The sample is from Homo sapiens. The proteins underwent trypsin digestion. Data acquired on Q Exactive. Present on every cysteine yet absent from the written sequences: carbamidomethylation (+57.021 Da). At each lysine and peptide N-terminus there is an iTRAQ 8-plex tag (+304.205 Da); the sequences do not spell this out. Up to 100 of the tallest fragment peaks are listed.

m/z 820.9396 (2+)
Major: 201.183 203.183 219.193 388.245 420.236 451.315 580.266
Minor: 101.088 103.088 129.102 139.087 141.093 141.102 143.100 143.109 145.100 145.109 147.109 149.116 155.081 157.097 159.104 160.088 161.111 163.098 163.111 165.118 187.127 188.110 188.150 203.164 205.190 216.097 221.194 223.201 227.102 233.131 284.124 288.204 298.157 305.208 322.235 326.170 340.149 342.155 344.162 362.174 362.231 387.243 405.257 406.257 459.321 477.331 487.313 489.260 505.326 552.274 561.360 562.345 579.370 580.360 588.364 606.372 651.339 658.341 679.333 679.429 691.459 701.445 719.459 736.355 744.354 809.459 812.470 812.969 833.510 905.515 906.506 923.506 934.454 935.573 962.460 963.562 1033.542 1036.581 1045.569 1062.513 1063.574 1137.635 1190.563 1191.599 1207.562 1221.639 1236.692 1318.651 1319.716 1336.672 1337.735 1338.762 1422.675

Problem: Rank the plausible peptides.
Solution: DCVGPEVEK
Probability correct: 99%
Other possibilities: n/a

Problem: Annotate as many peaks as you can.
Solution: 284.124: internal GPE; 305.208: whole tag; 326.170: internal PEV; 420.236: b1; 451.315: y1; 552.274: a2; 562.345: y2-H2O; 580.266: b2; 580.360: y2; 651.339: a3; 679.333: b3; 679.429: y3; 736.355: b4; 905.515: y5; 1190.563: b8; 1221.639: y8
Probably mixed in: TVTINTEQK (2+), giving 505.326: b2; 579.370: y2; 606.372: b3; 719.459: b4; 809.459: y4; 923.506: y5; 1036.581: y6; 1137.635: y7